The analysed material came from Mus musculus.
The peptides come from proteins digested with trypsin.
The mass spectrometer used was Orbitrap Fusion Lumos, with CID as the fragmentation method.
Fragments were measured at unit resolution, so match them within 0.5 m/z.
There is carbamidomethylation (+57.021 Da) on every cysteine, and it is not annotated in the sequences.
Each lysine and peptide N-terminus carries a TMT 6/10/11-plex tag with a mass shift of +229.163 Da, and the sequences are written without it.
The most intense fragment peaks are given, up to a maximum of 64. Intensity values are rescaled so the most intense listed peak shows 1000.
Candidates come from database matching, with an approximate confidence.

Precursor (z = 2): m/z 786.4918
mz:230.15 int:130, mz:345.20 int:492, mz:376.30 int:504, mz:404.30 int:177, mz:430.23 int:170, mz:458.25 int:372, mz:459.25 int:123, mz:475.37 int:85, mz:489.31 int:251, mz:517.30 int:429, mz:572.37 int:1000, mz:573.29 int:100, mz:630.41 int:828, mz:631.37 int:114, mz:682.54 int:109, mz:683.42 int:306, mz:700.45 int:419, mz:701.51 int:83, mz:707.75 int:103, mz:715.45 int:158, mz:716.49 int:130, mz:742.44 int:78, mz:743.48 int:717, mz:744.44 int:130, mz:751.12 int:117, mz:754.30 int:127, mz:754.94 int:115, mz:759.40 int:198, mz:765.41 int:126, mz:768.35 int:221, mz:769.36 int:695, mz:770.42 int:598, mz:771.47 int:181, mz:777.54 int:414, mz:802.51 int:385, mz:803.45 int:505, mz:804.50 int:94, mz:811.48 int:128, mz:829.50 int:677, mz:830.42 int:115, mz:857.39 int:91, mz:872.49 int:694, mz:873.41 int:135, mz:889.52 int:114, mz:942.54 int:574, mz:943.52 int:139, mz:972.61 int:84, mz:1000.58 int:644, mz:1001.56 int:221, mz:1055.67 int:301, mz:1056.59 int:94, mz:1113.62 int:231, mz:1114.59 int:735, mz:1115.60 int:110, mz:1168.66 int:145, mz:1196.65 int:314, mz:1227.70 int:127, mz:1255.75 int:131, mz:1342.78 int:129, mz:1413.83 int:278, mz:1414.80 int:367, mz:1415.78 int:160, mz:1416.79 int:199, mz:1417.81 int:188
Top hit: SSLLIEQPVK
How sure: 0.99
PTMs: only the fixed ones | Cleavages seen: 9 of 9 | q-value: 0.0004 | Protein's organism: Mus musculus | Precursor neutral mass: 1570.969 Da | Order taken from the database: none
Fragment annotation: y1 (376.30), b2 (404.30), y2 (475.37), a3 (489.31), b3 (517.30), y3 (572.37), y3 iso1 (573.29), b4 (630.41), b4 iso1 (631.37), y4-NH3 (683.42), y4 (700.45), y4 iso1 (701.51), a5 (715.45), b5 (743.48), b5 iso1 (744.44), parent-H2O 2+ (777.54), y5-H2O (811.48), y5 (829.50), y5 iso1 (830.42), b6 (872.49), b6 iso1 (873.41), y6 (942.54), y6 iso1 (943.52), a7 (972.61), b7 (1000.58), b7 iso1 (1001.56), y7 (1055.67), y7 iso1 (1056.59), y8 (1168.66), b9 (1196.65), y9 (1255.75)